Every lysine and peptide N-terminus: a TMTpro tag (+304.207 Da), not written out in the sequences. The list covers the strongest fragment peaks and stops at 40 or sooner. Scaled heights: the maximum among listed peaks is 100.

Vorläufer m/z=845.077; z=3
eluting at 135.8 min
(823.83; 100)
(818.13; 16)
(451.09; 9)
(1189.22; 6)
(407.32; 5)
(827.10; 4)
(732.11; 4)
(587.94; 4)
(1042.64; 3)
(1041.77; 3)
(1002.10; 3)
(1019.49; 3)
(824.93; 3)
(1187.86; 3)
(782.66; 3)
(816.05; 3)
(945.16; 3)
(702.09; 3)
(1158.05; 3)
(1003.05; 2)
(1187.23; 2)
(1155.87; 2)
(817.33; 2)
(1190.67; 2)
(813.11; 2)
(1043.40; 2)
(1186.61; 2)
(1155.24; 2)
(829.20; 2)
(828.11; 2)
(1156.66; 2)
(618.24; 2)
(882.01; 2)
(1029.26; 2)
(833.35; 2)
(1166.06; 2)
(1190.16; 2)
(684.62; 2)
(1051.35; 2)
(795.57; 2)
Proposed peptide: FEEEYYM[Oxidation]YLDQNHK
Assignment confidence: 90%
PTMs: oxidation on M7
Observed mass: 2532.209 Da
Fragment ions:
(823.83; 100) <n/a>
(818.13; 16) <n/a>
(451.09; 9) <y1>
(1189.22; 6) <n/a>
(407.32; 5) <n/a>
(827.10; 4) <n/a>
(732.11; 4) <n/a>
(587.94; 4) <y2>
(1042.64; 3) <n/a>
(1041.77; 3) <n/a>
(1002.10; 3) <b5>
(1019.49; 3) <n/a>
(824.93; 3) <n/a>
(1187.86; 3) <n/a>
(782.66; 3) <n/a>
(816.05; 3) <n/a>
(945.16; 3) <y5>
(702.09; 3) <y3>
(1158.05; 3) <n/a>
(1003.05; 2) <b5 13C>
(1187.23; 2) <n/a>
(1155.87; 2) <n/a>
(817.33; 2) <n/a>
(1190.67; 2) <n/a>
(813.11; 2) <y4-NH3>
(1043.40; 2) <n/a>
(1186.61; 2) <n/a>
(1155.24; 2) <n/a>
(829.20; 2) <n/a>
(828.11; 2) <n/a>
(1156.66; 2) <n/a>
(618.24; 2) <n/a>
(882.01; 2) <n/a>
(1029.26; 2) <n/a>
(833.35; 2) <n/a>
(1166.06; 2) <n/a>
(1190.16; 2) <n/a>
(684.62; 2) <n/a>
(1051.35; 2) <n/a>
(795.57; 2) <n/a>

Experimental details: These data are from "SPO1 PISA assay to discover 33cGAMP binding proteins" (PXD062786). The sample analysed here came from Bacillus phage SPO1. Recorded for this sample: material: phage-infected cell lysate; extract: soluble protein after heat treatment (PISA); multiplexed conditions: buffer control, 3′3′-cGAMP 200 µM, 3′3′-cGG 200 µM; heat gradient 48–58 °C. Peptides were produced with trypsin as the protease. Acquisition: CID on Orbitrap Eclipse. MS2 resolution: low (0.5 m/z tolerance).